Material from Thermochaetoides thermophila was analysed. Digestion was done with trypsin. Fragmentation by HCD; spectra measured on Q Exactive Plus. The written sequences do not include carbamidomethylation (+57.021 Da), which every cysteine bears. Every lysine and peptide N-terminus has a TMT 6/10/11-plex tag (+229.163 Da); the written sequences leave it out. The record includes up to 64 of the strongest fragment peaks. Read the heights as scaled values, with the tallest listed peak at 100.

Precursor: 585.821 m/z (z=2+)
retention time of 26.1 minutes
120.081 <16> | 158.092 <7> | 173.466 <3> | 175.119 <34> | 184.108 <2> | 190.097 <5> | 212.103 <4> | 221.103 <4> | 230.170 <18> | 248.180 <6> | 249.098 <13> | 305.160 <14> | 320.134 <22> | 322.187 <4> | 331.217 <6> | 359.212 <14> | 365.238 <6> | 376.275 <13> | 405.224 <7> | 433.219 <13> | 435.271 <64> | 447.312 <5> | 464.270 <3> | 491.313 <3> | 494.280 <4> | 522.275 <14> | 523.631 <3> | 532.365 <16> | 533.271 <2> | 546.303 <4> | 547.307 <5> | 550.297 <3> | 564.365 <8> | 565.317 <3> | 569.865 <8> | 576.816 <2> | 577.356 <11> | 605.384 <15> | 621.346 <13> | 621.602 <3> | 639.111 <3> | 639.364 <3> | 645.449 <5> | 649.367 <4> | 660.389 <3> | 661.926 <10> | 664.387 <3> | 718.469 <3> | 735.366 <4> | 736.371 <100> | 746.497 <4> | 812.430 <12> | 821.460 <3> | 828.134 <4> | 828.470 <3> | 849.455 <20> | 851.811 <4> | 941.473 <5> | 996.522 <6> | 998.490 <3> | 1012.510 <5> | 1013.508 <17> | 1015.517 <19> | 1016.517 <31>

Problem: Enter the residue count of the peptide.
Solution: 7 residues in total.

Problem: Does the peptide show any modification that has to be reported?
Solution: No modifications to list.

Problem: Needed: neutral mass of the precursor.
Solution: Neutral mass: 1169.627 Da; formula: (m/z − 1.00728) × 2.

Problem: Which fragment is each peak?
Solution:
ion	m/z
F immonium	120.081
y1-NH3	158.092
y1	175.119
intact tag	230.170
y2-NH3	305.160
y2	322.187
a1	331.217
b1	359.212
y3	435.271
a2	494.280
b2	522.275
y4-NH3	533.271
y4	550.297
parent-H2O 2+	576.816
b3	621.346
y5	649.367
b4	736.371
y6	812.430
a5	821.460
b5	849.455
b6	996.522

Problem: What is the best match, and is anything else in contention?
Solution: {"EYVDIFR": "99%"}

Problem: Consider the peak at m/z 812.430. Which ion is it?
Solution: m/z 812.430 represents y6, namely the last 6 residues (YVDIFR), charge 1+.

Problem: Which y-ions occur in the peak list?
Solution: y1, y2, y3, y4, y5 and y6.